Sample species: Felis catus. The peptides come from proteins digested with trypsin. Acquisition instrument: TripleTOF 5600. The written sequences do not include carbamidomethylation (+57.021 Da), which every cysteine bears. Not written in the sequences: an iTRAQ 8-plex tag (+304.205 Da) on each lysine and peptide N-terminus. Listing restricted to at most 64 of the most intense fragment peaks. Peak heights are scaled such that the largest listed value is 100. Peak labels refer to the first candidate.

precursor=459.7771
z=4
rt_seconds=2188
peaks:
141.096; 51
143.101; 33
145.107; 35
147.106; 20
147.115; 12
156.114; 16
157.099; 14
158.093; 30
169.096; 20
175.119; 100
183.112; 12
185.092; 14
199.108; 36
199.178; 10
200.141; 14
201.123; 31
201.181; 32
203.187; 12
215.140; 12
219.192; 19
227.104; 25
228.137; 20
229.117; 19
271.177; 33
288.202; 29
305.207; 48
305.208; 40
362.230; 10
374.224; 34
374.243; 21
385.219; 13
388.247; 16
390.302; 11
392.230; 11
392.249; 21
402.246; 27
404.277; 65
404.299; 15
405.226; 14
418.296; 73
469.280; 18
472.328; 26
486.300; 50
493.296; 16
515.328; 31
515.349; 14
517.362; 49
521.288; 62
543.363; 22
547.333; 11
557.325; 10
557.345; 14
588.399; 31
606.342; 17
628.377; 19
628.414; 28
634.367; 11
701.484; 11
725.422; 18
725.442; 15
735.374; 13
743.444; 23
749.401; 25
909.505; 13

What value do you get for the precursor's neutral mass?
From (m/z − 1.00728) × 4 we get 1835.079 Da.

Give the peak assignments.
175.119 is y1 +R | 288.202 is y2 +L | 486.300 is y4 +PT | 557.345 is y5 +A | 628.377 is y6 +A | 725.422 is y7 +P | 909.505 is y9 +PS | 404.277 is b1 +V | 517.362 is b2 +L | 588.399 is b3 +A | 701.484 is b4 +L | 158.093 is y1-NH3 | 271.177 is y2-NH3 | 469.280 is y4-NH3 | 305.208 is tag ion

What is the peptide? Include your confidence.
VLALPEPSPAAPTLR (prob. 99%)